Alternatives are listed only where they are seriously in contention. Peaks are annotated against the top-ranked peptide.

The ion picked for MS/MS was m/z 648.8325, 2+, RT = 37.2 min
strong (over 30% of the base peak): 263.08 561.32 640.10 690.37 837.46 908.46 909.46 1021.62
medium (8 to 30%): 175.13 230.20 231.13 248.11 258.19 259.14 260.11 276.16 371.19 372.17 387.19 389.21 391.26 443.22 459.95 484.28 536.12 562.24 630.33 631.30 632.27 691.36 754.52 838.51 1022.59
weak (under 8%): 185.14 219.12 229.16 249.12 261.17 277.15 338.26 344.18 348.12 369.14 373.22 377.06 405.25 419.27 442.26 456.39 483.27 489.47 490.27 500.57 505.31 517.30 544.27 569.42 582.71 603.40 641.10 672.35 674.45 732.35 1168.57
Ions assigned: [(175.13, "y1 +R"), (391.26, "y3 +SE"), (561.32, "y5 +GL"), (690.37, "y6 +E"), (837.46, "y7 +F"), (419.27, "y7^2"), (908.46, "y8 +A"), (1021.62, "y9 +L"), (1168.57, "y10 +F"), (276.16, "b2 +QF"), (389.21, "b3 +L"), (544.27, "y5-17"), (672.35, "y6-18"), (258.19, "b2-18"), (371.19, "b3-18"), (372.17, "b3-17"), (442.26, "b4-18"), (443.22, "b4-17"), (248.11, "a2"), (640.10, "precursor-18^2"), (562.24, "y5 13C"), (691.36, "y6 13C"), (838.51, "y7 13C"), (909.46, "y8 13C"), (1022.59, "y9 13C")]
Match: QFLAFEGLSER
Confidence: 99%
Mods: none
Calculated mass: 1295.6510 Da
Mass error: -0.4 ppm
Matched intensity: 65%
Cleavages seen: 8 of 10
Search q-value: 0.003
Precursor neutral mass: 1295.650 Da
Residues the ladder does not order: G7-L8, S9-E10

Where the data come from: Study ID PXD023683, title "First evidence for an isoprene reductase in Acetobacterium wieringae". Peptides were produced with trypsin as the protease. Fragmentation was carried out by HCD, with Orbitrap Fusion Lumos as the instrument. Low-resolution MS/MS; allow 0.5 m/z on fragment masses.